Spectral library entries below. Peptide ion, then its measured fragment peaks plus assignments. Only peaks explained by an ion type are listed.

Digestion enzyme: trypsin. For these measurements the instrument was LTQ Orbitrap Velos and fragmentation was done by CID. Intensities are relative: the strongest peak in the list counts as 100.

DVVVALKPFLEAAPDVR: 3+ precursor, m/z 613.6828
m/z 1082.668 I 3 [b(10)]
m/z 812.974 I 16 [y(15)++]
m/z 763.440 I 43 [y(14)++]
m/z 757.381 I 6 [y(7)]
m/z 725.457 I 3 [b(7)]
m/z 713.905 I 43 [y(13)++]
m/z 677.391 I 100 [b(13)++]
m/z 641.872 I 55 [b(12)++]
m/z 628.340 I 22 [y(6)]
m/z 621.846 I 2 [y(11)++]
m/z 597.360 I 23 [b(6)]
m/z 569.363 I 2 [a(6)]
m/z 557.303 I 31 [y(5)]
m/z 542.319 I 20 [y(15)+++]
m/z 541.834 I 4 [b(10)++]
m/z 486.266 I 99 [y(4)]
m/z 484.276 I 15 [b(5)]
m/z 435.737 I 3 [y(8)++]
m/z 413.239 I 15 [b(4)]
m/z 412.292 I 2 [internal VALK]
m/z 389.214 I 3 [y(3)]
m/z 379.196 I 2 [y(7)++]
m/z 314.171 I 15 [b(3)]
m/z 274.187 I 13 [y(2)]
m/z 243.637 I 6 [y(4)++]
m/z 215.103 I 4 [b(2)]
m/z 187.107 I 5 [a(2)]
Probability: 0.99

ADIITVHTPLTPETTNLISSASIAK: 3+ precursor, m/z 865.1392
m/z 1431.770 I 13 [y(14)]
m/z 1414.764 I 4 [y(14)-H2O isotope]
m/z 1413.752 I 3 [y(14)-H2O]
m/z 1224.153 I 21 [b(24)++]
m/z 1215.148 I 6 [b(24)-H2O++]
m/z 1205.662 I 4 [y(12)]
m/z 1188.637 I 48 [b(23)++]
m/z 1179.631 I 33 [b(23)-H2O++]
m/z 1162.647 I 57 [b(11)]
m/z 1144.632 I 13 [b(11)-H2O]
m/z 1132.098 I 12 [b(22)++]
m/z 1123.079 I 4 [b(22)-H2O++]
m/z 1104.620 I 8 [y(11)]
m/z 1088.582 I 21 [b(21)++]
m/z 1079.573 I 18 [b(21)-H2O++]
m/z 1061.604 I 11 [b(10)]
m/z 1053.050 I 6 [b(20)++]
m/z 1044.054 I 7 [b(20)-H2O++]
m/z 1009.544 I 23 [b(19)++]
m/z 1003.576 I 16 [y(10)]
m/z 1001.037 I 11 [b(19)-NH3++]
m/z 1000.538 I 8 [b(19)-H2O++]
m/z 966.027 I 42 [b(18)++]
m/z 948.507 I 5 [b(9)]
m/z 909.485 I 75 [b(17)++]
m/z 900.979 I 22 [b(17)-NH3++]
m/z 900.479 I 18 [b(17)-H2O++]
m/z 889.532 I 17 [y(9)]
m/z 851.460 I 5 [b(8)]
m/z 844.439 I 17 [b(16)-H2O++ isotope]
m/z 843.937 I 12 [b(16)-H2O++]
m/z 795.922 I 7 [b(15)++]
m/z 786.913 I 14 [b(15)-H2O++]
m/z 776.451 I 77 [y(8)]
m/z 767.413 I 13 [y(15)++ isotope]
m/z 766.909 I 12 [y(15)++]
m/z 757.902 I 3 [y(15)-H2O++]
m/z 750.417 I 3 [b(7)]
m/z 745.396 I 10 [b(14)++]
m/z 736.387 I 6 [b(14)-H2O++]
m/z 716.386 I 100 [y(14)++]
m/z 707.878 I 23 [y(14)-NH3++]
m/z 707.382 I 12 [y(14)-H2O++]
m/z 694.874 I 5 [b(13)++]
m/z 663.366 I 79 [y(7)]
m/z 621.348 I 3 [b(12)-H2O++]
m/z 581.825 I 17 [b(11)++]
m/z 576.334 I 32 [y(6)]
m/z 572.822 I 7 [b(11)-H2O++]
m/z 543.241 I 4 [internal PETTN]
m/z 489.302 I 11 [y(5)]
m/z 418.265 I 25 [y(4)]
m/z 331.234 I 4 [y(3)]
Probability: 0.99

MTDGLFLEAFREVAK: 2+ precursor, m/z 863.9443
m/z 1580.770 I 16 [b(14)]
m/z 1509.734 I 22 [b(13)]
m/z 1410.670 I 7 [b(12)]
m/z 1281.622 I 5 [b(11)]
m/z 1209.661 I 23 [y(10)]
m/z 1192.646 I 3 [y(10)-NH3]
m/z 1191.649 I 2 [y(10)-H2O]
m/z 1125.528 I 2 [b(10)]
m/z 1062.597 I 21 [y(9)]
m/z 1045.565 I 3 [y(9)-NH3]
m/z 978.453 I 3 [b(9)]
m/z 949.509 I 19 [y(8)]
m/z 932.482 I 2 [y(8)-NH3]
m/z 931.502 I 4 [y(8)-H2O]
m/z 907.428 I 4 [b(8)]
m/z 889.408 I 4 [b(8)-H2O]
m/z 820.468 I 25 [y(7)]
m/z 802.452 I 2 [y(7)-H2O]
m/z 798.931 I 4 [y(14)++ isotope]
m/z 798.428 I 4 [y(14)++]
m/z 790.889 I 2 [b(14)++]
m/z 782.393 I 3 [b(14)-NH3++]
m/z 781.879 I 3 [b(14)-H2O++]
m/z 778.383 I 4 [b(7)]
m/z 760.370 I 4 [b(7)-H2O]
m/z 755.381 I 3 [b(13)++]
m/z 749.430 I 11 [y(6)]
m/z 747.901 I 13 [y(13)++]
m/z 705.836 I 8 [b(12)++]
m/z 690.387 I 100 [y(12)++]
m/z 665.304 I 4 [b(6)]
m/z 647.283 I 4 [b(6)-H2O]
m/z 641.317 I 3 [b(11)++]
m/z 605.834 I 4 [y(10)++ isotope]
m/z 605.335 I 4 [y(10)++]
m/z 602.361 I 11 [y(5)]
m/z 518.221 I 2 [b(5)]
m/z 500.216 I 3 [b(5)-H2O]
m/z 490.234 I 3 [a(5)]
m/z 446.257 I 3 [y(4)]
m/z 317.216 I 2 [y(3)]
Probability: 0.99

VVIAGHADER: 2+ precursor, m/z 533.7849
m/z 892.444 I 3 [b(9)]
m/z 868.426 I 16 [y(8)]
m/z 763.408 I 94 [b(8)]
m/z 755.342 I 22 [y(7)]
m/z 745.392 I 1 [b(8)-H2O]
m/z 684.306 I 27 [y(6)]
m/z 648.382 I 2 [b(7)]
m/z 627.284 I 9 [y(5)]
m/z 577.346 I 4 [b(6)]
m/z 524.782 I 2 [p-H2O++]
m/z 490.224 I 5 [y(4)]
m/z 484.252 I 6 [y(9)++]
m/z 440.287 I 3 [b(5)]
m/z 434.716 I 64 [y(8)++]
m/z 419.187 I 3 [y(3)]
m/z 412.291 I 1 [a(5)]
m/z 383.264 I 6 [b(4)]
m/z 378.175 I 8 [y(7)++]
m/z 355.270 I 3 [a(4)]
m/z 342.656 I 2 [y(6)++]
m/z 312.228 I 8 [b(3)]
m/z 304.161 I 100 [y(2)]
m/z 287.134 I 1 [y(2)-NH3]
m/z 286.151 I 3 [y(2)-H2O]
m/z 284.196 I 2 [internal VIA]
m/z 199.144 I 7 [b(2)]
m/z 175.119 I 6 [y(1)]
m/z 171.149 I 6 [a(2)]
Probability: 0.99

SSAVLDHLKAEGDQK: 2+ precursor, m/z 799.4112
m/z 1451.701 I 3 [b(14)]
m/z 1323.650 I 100 [b(13)]
m/z 1305.644 I 18 [b(13)-H2O]
m/z 1253.648 I 17 [y(11)]
m/z 1236.639 I 3 [y(11)-H2O isotope]
m/z 1235.640 I 3 [y(11)-H2O]
m/z 1208.619 I 3 [b(12)]
m/z 1151.604 I 40 [b(11)]
m/z 1140.565 I 27 [y(10)]
m/z 1133.598 I 6 [b(11)-H2O]
m/z 1122.544 I 5 [y(10)-H2O]
m/z 1025.537 I 63 [y(9)]
m/z 1022.567 I 8 [b(10)]
m/z 1004.552 I 8 [b(10)-H2O]
m/z 951.526 I 27 [b(9)]
m/z 933.508 I 3 [b(9)-H2O]
m/z 888.477 I 18 [y(8)]
m/z 823.428 I 35 [b(8)]
m/z 805.419 I 3 [b(8)-H2O]
m/z 775.393 I 35 [y(7)]
m/z 757.384 I 5 [y(7)-H2O]
m/z 726.358 I 26 [b(14)++]
m/z 717.353 I 11 [b(14)-H2O++]
m/z 712.378 I 12 [y(13)++]
m/z 710.344 I 18 [b(7)]
m/z 703.375 I 3 [y(13)-H2O++]
m/z 692.330 I 2 [b(7)-H2O]
m/z 682.352 I 6 [a(7)]
m/z 676.860 I 12 [y(12)++]
m/z 668.353 I 3 [y(12)-NH3++]
m/z 667.856 I 2 [y(12)-H2O++]
m/z 662.328 I 12 [b(13)++]
m/z 653.324 I 2 [b(13)-H2O++]
m/z 647.299 I 45 [y(6)]
m/z 629.290 I 5 [y(6)-H2O]
m/z 627.327 I 14 [y(11)++]
m/z 618.320 I 5 [y(11)-H2O++]
m/z 576.259 I 16 [y(5)]
m/z 573.286 I 14 [b(6)]
m/z 570.786 I 3 [y(10)++]
m/z 558.250 I 5 [y(5)-H2O]
m/z 555.278 I 6 [b(6)-H2O]
m/z 513.271 I 8 [y(9)++]
m/z 458.263 I 5 [b(5)]
m/z 447.219 I 30 [y(4)]
m/z 440.251 I 4 [b(5)-H2O]
m/z 399.224 I 2 [internal AVLD]
m/z 390.195 I 2 [y(3)]
m/z 345.177 I 11 [b(4)]
m/z 327.166 I 3 [b(4)-H2O]
m/z 317.181 I 5 [a(4)]
m/z 275.171 I 23 [y(2)]
m/z 258.144 I 20 [y(2)-NH3]
m/z 257.160 I 9 [y(2)-H2O]
m/z 228.097 I 2 [b(3)-H2O]
Probability: 0.99